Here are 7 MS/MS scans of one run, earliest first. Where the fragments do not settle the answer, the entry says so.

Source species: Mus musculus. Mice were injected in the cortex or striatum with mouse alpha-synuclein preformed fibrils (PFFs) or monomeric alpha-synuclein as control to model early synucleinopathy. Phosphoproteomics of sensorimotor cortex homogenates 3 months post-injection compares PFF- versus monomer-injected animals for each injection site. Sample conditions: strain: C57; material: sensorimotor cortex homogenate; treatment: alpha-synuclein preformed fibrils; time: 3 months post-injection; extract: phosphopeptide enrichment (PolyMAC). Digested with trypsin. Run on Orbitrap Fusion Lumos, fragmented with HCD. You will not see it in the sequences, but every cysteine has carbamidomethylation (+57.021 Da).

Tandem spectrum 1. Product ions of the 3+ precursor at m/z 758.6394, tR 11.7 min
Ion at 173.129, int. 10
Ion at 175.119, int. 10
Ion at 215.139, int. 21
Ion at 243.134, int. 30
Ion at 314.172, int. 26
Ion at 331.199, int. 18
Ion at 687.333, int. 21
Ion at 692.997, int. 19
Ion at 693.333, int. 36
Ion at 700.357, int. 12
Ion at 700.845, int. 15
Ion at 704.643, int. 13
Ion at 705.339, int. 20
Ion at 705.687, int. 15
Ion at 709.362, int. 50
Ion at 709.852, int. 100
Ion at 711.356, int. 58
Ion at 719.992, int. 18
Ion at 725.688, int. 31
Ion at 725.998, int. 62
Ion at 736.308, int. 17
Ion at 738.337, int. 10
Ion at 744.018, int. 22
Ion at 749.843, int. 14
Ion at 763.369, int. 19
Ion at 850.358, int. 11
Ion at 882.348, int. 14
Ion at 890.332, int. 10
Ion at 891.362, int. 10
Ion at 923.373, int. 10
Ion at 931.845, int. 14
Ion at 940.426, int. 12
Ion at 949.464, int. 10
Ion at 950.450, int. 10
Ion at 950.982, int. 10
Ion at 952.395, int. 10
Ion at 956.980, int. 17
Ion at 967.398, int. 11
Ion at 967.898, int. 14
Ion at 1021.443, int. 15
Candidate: LEAVSHTSDM(+15.99)HCGYGDS(+79.97)PSK
Reliability: good
Chemical formula: C89H137N26O38PS2
Explained intensity: 20%
From protein: Adenylyl cyclase-associated protein 1 (Cap1, P40124)
Precursor neutral mass: 2272.896 Da
Residues the ladder does not order: L1-E2, V4-C12, G13-S17, P18-K20
Fragment ions: 331.199 [y3], 890.332 [y8], 243.134 [b2], 314.172 [b3], 952.395 [y9-H3PO4], 882.348 [y16-H3PO4++], 967.398 [y18-H3PO4++], 923.373 [b17-H3PO4++], 215.139 [a2], 967.898 [y18-H3PO4++ M+1]

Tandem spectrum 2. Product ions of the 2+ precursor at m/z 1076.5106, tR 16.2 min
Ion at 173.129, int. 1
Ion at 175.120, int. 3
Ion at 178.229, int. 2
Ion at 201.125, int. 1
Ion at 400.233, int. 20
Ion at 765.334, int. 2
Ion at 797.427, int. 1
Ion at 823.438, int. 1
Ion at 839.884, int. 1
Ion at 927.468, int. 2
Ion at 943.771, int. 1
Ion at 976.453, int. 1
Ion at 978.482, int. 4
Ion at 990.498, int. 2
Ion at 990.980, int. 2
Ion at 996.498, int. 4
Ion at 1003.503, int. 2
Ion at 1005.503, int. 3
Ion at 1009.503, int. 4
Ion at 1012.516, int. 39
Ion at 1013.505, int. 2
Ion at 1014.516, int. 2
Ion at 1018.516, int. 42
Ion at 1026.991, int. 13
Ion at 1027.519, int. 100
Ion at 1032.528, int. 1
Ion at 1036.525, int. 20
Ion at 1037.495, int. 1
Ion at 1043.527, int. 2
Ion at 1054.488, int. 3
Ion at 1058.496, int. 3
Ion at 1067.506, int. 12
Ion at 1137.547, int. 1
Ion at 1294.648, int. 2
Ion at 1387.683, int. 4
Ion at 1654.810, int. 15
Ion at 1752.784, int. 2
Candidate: TVVSSGSAAGEGEVRPST(+79.97)PQR
Reliability: fair
Competing matches: TVVSSGSAAGEGEVRPS(+79.97)TPQR - speculative
From protein: XK-related protein 4 (Xkr4, Q5GH67)
Precursor neutral mass: 2151.007 Da
Fragment ions (top candidate): 175.120 [y1], 400.233 [y3], 765.334 [y6], 839.884 [y16++], 976.453 [y19++], 201.125 [b2], 1387.683 [b15], 1752.784 [b18], 1294.648 [y12-H3PO4], 927.468 [y19-H3PO4++], 1654.810 [b18-H3PO4], 173.129 [a2], 1027.519 [precursor-H3PO4++], 1067.506 [precursor-H2O++]

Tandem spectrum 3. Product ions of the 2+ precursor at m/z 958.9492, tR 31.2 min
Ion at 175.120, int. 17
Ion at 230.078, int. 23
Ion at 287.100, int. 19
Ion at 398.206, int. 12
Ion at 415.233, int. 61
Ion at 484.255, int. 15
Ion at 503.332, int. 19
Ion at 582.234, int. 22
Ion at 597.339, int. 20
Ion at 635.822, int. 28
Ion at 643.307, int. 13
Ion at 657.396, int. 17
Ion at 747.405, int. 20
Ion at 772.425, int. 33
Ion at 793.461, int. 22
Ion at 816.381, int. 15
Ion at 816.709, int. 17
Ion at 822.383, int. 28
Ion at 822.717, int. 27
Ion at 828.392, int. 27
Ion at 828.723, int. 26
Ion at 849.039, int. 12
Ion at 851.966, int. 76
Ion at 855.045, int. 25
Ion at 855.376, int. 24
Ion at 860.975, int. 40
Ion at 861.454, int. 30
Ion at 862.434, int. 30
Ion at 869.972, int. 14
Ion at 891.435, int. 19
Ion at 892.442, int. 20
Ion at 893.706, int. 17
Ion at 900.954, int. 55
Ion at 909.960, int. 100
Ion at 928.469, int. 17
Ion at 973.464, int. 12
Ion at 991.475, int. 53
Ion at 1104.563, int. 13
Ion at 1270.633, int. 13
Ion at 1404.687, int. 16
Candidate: VGASTKLDSS(+79.97)PVLS(+79.97)PGNK
Reliability: fair
Competing matches: VGASTKLDS(+79.97)SPVLS(+79.97)PGNK - speculative
From protein: Misshapen-like kinase 1 (Mink1, Q9JM52)
Precursor neutral mass: 1915.884 Da
Fragment ions (top candidate): 415.233 [y4], 582.234 [y5], 891.435 [y8], 657.396 [b7], 772.425 [b8], 484.255 [y5-H3PO4], 597.339 [y6-H3PO4], 793.461 [y8-H3PO4], 398.206 [b5-H2O], 1404.687 [b14-H3PO4], 909.960 [precursor-H3PO4++], 892.442 [y8 M+1]

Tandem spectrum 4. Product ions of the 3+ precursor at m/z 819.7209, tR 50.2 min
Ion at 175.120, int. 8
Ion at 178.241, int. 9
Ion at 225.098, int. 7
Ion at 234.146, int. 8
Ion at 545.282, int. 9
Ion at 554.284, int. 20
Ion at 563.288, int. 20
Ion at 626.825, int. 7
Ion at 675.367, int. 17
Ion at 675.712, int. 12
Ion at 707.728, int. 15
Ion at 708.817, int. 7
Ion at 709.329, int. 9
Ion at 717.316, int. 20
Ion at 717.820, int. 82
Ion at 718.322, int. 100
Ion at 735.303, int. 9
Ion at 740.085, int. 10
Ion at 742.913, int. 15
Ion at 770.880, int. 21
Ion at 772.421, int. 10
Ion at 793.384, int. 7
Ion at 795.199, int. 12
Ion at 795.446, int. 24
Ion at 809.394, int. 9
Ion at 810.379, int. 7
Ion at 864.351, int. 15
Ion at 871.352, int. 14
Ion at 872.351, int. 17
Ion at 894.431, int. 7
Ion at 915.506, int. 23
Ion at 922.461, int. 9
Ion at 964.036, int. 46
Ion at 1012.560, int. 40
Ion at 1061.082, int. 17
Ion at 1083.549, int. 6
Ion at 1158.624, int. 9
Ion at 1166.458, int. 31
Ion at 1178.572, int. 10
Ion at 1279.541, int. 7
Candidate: SHTVAAQGGINAALGNMEEDNW(+15.99)R
Reliability: tentative
Competing matches: SHTVAAQGGINAALGNM(+15.99)EEDNWR - speculative
From protein: Succinate dehydrogenase [ubiquinone] flavoprotein subunit, mitochondrial (Sdha, Q8K2B3)
Precursor neutral mass: 2456.141 Da
Fragment ions (top candidate): 175.120 [y1], 735.303 [y5], 864.351 [y6], 1166.458 [y9], 1279.541 [y10], 225.098 [b2], 809.394 [b9], 554.284 [b12++], 545.282 [b12-H2O++]

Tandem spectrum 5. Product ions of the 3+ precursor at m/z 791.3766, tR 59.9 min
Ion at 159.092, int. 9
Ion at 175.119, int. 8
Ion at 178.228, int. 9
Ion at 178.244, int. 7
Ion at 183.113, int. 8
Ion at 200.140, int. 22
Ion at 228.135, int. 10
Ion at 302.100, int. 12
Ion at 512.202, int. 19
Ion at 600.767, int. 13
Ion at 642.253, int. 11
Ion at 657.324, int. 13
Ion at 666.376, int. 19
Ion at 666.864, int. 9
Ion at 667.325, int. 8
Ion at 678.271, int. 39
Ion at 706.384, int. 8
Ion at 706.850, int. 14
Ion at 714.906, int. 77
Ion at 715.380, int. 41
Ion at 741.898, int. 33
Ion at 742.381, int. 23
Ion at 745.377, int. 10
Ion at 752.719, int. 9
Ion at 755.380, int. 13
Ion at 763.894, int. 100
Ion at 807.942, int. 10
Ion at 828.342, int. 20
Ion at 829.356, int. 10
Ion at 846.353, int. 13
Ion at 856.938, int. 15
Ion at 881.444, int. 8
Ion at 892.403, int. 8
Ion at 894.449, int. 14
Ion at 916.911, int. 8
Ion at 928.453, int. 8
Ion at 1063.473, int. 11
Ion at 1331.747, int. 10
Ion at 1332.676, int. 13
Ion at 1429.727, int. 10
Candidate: QVDEGMWPPPNNLLNQS(+79.97)PKK
Reliability: good
Chemical formula: C101H159N28O34PS
Explained intensity: 60%
From protein: SRC kinase signaling inhibitor 1 (Srcin1, Q9QWI6)
Precursor neutral mass: 2371.108 Da
Residues the ladder does not order: Q1-V2, D3-M6, P10-L13, L14-N15, Q16-K20
Fragment ions: 667.325 [y5], 894.449 [y7], 1332.676 [y11], 1429.727 [y12], 763.894 [y13++], 856.938 [y14++], 228.135 [b2], 846.353 [b7], 1331.747 [y12-H3PO4], 666.376 [y12-H3PO4++], 706.850 [y12-NH3++], 714.906 [y13-H3PO4++], 755.380 [y13-NH3++], 807.942 [y14-H3PO4++], 512.202 [b5-NH3], 642.253 [b6-H2O], 828.342 [b7-H2O], 200.140 [a2], 302.100 [DEG internal], 159.092 [imm. W]

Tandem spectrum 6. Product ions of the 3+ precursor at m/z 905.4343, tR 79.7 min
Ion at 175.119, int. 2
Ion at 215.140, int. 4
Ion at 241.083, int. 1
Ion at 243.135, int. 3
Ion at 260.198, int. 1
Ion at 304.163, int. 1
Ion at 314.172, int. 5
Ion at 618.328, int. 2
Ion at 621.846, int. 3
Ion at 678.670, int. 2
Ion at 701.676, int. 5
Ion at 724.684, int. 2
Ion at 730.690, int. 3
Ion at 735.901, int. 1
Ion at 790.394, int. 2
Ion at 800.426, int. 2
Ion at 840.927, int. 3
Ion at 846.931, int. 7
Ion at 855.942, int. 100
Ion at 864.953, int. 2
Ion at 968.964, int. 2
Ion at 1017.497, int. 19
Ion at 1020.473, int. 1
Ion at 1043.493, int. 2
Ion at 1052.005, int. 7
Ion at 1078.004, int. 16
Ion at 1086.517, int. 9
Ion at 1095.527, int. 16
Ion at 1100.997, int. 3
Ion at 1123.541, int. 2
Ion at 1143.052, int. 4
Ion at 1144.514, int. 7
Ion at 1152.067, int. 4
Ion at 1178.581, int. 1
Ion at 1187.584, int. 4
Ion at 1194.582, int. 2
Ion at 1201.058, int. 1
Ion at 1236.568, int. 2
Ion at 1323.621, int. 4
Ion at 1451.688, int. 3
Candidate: ELALSS(+79.97)PEDLTQDFEELKREER
Reliability: good
Chemical formula: C112H181N30O46P
Explained intensity: 35%
From protein: Microtubule-associated protein 1A (Map1a, Q9QYR6)
Precursor neutral mass: 2713.281 Da
Residues the ladder does not order: E1-L2, E8-D9, T11-D13, F14-E20
Fragment ions: 175.119 [y1], 304.163 [y2], 618.328 [y9++], 790.394 [y12++], 846.931 [y13++], 968.964 [y15++], 1017.497 [y16++], 1100.997 [y17++], 1144.514 [y18++], 1201.058 [y19++], 1236.568 [y20++], 243.135 [b2], 314.172 [b3], 1052.005 [y17-H3PO4++], 1095.527 [y18-H3PO4++], 1152.067 [y19-H3PO4++], 1187.584 [y20-H3PO4++], 215.140 [a2]

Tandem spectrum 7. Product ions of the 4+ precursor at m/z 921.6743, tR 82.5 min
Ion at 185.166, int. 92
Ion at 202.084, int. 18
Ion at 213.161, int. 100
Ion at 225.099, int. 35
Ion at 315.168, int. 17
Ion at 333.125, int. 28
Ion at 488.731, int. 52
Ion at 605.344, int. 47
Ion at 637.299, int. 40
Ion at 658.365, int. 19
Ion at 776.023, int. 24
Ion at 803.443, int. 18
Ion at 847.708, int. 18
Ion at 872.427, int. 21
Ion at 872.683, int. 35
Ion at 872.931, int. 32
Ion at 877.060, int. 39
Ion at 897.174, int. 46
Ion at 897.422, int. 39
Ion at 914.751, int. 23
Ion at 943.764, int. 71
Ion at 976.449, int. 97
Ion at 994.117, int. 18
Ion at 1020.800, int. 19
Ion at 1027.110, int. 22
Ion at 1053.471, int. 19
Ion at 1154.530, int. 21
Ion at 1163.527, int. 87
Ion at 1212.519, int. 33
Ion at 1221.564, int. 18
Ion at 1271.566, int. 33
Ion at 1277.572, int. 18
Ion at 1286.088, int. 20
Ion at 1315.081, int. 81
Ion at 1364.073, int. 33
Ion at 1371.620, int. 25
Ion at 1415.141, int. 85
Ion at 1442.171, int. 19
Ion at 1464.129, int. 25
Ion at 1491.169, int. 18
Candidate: VILSNMVSISSEPFGHLVDDGDIS(+79.97)DPEEHHAEK
Reliability: good
Chemical formula: C155H240N41O59PS
Explained intensity: 63%
From protein: EARP and GARP complex-interacting protein 1 (Eipr1, Q8K0G5)
Precursor neutral mass: 3682.668 Da
Residues the ladder does not order: V1-I2, L3-M6, S8-I9, S10-E12, P13-D25, P26-K33
Fragment ions: 976.449 [y8], 488.731 [y8++], 1212.519 [y21++], 1364.073 [y24++], 1464.129 [y26++], 213.161 [b2], 658.365 [b6], 637.299 [y11-H3PO4++], 1163.527 [y21-H3PO4++], 1271.566 [y23-H3PO4++], 1315.081 [y24-H3PO4++], 1371.620 [y25-H3PO4++], 1415.141 [y26-H3PO4++], 185.166 [a2], 897.174 [precursor-H3PO4++++], 202.084 [SN internal], 315.168 [LSN internal], 333.125 [SNM internal], 897.422 [precursor-H3PO4++++ M+1]